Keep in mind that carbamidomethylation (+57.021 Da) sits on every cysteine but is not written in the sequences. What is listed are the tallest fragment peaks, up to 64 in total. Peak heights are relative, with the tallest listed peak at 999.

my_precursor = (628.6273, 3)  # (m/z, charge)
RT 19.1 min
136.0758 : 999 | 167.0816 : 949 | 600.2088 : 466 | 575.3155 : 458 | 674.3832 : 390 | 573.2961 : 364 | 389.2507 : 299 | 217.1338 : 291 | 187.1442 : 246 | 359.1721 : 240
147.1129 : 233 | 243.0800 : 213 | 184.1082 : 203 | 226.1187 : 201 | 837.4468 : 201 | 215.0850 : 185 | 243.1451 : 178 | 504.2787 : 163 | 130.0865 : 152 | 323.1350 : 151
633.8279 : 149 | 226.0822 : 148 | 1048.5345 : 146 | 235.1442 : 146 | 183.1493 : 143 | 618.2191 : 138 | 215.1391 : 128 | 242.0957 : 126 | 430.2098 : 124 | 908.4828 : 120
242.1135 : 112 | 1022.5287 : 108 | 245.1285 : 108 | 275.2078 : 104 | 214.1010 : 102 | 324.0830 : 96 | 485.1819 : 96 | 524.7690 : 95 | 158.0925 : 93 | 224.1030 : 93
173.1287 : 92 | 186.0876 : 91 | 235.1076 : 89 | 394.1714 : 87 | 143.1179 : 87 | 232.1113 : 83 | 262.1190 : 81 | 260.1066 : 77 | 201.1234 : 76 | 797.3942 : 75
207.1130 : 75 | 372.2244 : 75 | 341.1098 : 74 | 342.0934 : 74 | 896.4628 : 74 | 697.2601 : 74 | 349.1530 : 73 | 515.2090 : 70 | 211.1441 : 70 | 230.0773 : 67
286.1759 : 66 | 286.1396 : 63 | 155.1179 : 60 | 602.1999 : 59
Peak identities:
136.0758: imm(Y)
600.2088: b5-H2O+
575.3155: y5+
674.3832: y6+
389.2507: y3+
217.1338: internal PF-CO
359.1721: internal PFN
147.1129: y1+
243.0800: b2-NH3+
837.4468: y7+
243.1451: internal NK
504.2787: y4+
130.0865: y1-NH3+
633.8279: y11++
618.2191: b5+
242.0957: b2-H2O+
430.2098: internal PFNA
908.4828: y8+
1022.5287: y9+
245.1285: internal PF
275.2078: y2+
485.1819: b4-H2O+
158.0925: internal NA-CO
186.0876: internal NA
235.1076: internal AY
232.1113: a2+
262.1190: internal FN
260.1066: b2+
207.1130: internal AY-CO
372.2244: y3-NH3+
697.2601: b6-H2O+
349.1530: internal NAY
230.0773: internal ND
286.1396: internal VAD
Putative peptide: QMENDPFNAYVADNKK
Probability correct: 99%
PTMs: none
Chemical formula: C81H122N22O28S
Mass error: +4.3 ppm
Intensity explained: 58%
Bond coverage: 11 of 15
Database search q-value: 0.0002
Protein: 30S ribosomal protein S1 (rpsA, A0A191W300)
Residues: 435-450
Species: Vibrio anguillarum
Order not fixed by the main ion series: Q1-M2, E3-D5, P6-F7

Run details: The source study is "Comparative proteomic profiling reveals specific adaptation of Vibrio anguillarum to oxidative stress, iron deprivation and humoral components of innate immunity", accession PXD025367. Source species: Vibrio anguillarum. Protease for the digest: trypsin. Instrument: Q Exactive; fragmentation: HCD.